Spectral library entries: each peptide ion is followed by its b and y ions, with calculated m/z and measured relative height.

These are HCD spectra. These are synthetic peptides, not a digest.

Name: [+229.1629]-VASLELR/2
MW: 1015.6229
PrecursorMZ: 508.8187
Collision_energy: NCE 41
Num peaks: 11
175.119 86 y1
288.203 100 y2
329.239 28 b1
400.276 22 b2
417.246 2 y3
487.308 66 b3
530.330 3 y4
600.392 44 b4
617.362 7 y5
688.399 26 y6
729.434 66 b5

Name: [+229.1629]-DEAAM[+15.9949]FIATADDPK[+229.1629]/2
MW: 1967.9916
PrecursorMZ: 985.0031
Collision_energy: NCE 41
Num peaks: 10
345.197 15 b1
376.276 12 y1
473.328 100 y2
474.240 18 b2
545.277 15 b3
616.314 18 b4
763.349 3 b5
774.419 2 y5
910.418 2 b6
946.504 1 y7

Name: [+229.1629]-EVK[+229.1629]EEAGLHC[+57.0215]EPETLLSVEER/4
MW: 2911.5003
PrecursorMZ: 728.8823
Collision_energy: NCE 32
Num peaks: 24
175.119 21 y1
304.162 29 y2
484.613 29 b9^3+
532.273 14 y4
537.316 14 b5^2+
537.957 21 b10^3+
538.285 50 y9^2+
580.971 57 b11^3+
586.812 21 y10^2+
601.345 50 b7^2+
613.322 7 b12^3+
619.305 50 y5
656.336 14 b13^3+
657.887 100 b8^2+
726.417 50 b9^2+
732.389 43 y6
806.432 7 b10^2+
845.473 21 y7
870.953 29 b11^2+
919.480 14 b12^2+
946.520 29 y8
1075.563 14 y9
1172.616 79 y10
1301.658 14 y11

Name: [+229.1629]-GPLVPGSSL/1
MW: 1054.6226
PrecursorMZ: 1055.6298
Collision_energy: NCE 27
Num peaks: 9
287.192 2 b1
460.240 8 y5
497.328 13 b3
559.309 1 y6
596.397 100 b4
750.471 2 b6
769.445 3 y8
837.503 4 b7
924.535 3 b8

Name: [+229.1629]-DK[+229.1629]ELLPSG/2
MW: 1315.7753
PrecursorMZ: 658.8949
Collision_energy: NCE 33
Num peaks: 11
260.124 39 y3
345.197 4 b1
373.208 4 y4
472.794 34 b4^2+
529.337 100 b5^2+
577.863 7 b6^2+
621.379 8 b7^2+
831.498 2 b3
944.582 7 b4
972.593 2 y7
1057.666 15 b5

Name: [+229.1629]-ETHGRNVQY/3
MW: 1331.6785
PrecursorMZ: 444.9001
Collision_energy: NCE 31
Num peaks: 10
182.081 43 y1
299.163 14 b3^2+
359.213 27 b1
405.725 21 b5^2+
460.260 36 b2
462.746 100 b6^2+
512.280 77 b7^2+
576.310 75 b8^2+
736.374 26 y6
1023.553 4 b7

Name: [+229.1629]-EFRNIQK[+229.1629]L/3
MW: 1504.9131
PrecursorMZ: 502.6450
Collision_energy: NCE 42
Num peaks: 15
132.102 9 y1
331.695 50 b3^2+
359.213 79 b1
388.716 19 b4^2+
445.258 11 b5^2+
489.360 100 y2
506.281 44 b2
509.288 18 b6^2+
574.361 65 y7^2+
617.418 73 y3
662.382 10 b3
730.502 24 y4
776.425 4 b4
844.545 23 y5
1017.568 13 b6

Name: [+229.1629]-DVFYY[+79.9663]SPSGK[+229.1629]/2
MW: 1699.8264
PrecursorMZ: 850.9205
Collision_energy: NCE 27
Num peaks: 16
345.197 75 b1
376.276 21 y1
433.297 33 y2
444.266 100 b2
520.329 8 y3
591.334 78 b3
617.382 62 y4
704.414 42 y5
754.397 46 b4
947.444 32 y6
997.427 28 b5
1084.459 21 b6
1110.507 45 y7
1257.575 70 y8
1268.544 6 b8
1356.644 30 y9

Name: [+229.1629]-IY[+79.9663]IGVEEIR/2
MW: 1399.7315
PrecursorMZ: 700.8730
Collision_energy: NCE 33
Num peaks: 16
175.119 44 y1
288.203 100 y2
343.254 26 b1
417.246 20 y3
546.288 12 y4
586.284 11 b2
645.357 6 y5
699.368 11 b3
702.378 12 y6
756.389 14 b4
815.462 7 y7
855.458 24 b5
984.500 28 b6
1058.492 18 y8
1113.543 54 b7
1226.627 14 b8

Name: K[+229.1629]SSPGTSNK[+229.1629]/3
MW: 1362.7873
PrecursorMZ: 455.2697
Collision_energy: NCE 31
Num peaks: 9
376.276 54 y1
416.740 51 y6^2+
445.297 31 b2
490.319 47 y2
532.329 100 b3
577.351 54 y3
678.398 9 y4
686.403 14 b5
735.420 16 y5

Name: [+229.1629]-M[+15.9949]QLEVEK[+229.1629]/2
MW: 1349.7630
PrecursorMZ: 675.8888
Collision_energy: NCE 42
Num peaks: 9
376.276 100 y1
377.206 20 b1
505.318 59 y2
604.387 61 y3
618.348 4 b3
733.429 37 y4
747.391 8 b4
846.513 23 y5
974.572 16 y6

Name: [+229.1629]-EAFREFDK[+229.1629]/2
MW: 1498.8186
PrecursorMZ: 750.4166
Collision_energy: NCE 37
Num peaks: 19
359.213 20 b1
376.276 100 y1
430.250 15 b2
431.735 1 b5^2+
462.261 3 y5^2+
491.303 8 y2
535.795 3 y6^2+
562.782 22 b7^2+
571.314 35 y7^2+
577.318 11 b3
638.371 14 y3
733.419 15 b4
767.414 13 y4
862.462 5 b5
923.515 2 y5
1009.530 4 b6
1070.583 2 y6
1124.557 94 b7
1141.620 7 y7